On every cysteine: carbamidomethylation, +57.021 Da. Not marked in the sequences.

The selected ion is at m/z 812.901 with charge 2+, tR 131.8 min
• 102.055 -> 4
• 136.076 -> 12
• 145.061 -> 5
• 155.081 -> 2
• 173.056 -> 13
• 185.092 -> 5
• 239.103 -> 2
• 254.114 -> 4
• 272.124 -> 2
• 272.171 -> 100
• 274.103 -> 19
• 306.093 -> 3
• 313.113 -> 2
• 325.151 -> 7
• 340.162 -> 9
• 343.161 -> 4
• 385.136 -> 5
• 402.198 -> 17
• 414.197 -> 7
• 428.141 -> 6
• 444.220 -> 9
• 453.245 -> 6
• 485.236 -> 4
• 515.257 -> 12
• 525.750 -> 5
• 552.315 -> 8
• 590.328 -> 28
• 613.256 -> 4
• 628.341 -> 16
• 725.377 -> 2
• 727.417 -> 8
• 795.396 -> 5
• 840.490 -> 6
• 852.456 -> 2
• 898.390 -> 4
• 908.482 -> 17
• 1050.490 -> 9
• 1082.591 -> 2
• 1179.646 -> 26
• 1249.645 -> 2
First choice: (carb)-ETGDPGGQLVLAGDPR (firm)
Explained intensity: 71%
Labelled peaks: 272.171 = y_2, 444.220 = y_4, 515.257 = y_5, 628.341 = y_6, 727.417 = y_7, 840.490 = y_8, 1082.591 = y_11, 1179.646 = y_12, 590.328 = y_12(2+), 173.056 = b_1, 274.103 = b_2, 898.390 = b_9, 313.113 = b_3-H2O, 428.141 = b_4-H2O, 145.061 = a_1, 155.081 = PG internal, 340.162 = PGGQ internal, 453.245 = PGGQL internal, 552.315 = PGGQLV internal, 102.055 = imm. E

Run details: The origin of the sample is Homo sapiens. For digestion, trypsin was used. Ions fragmented via HCD.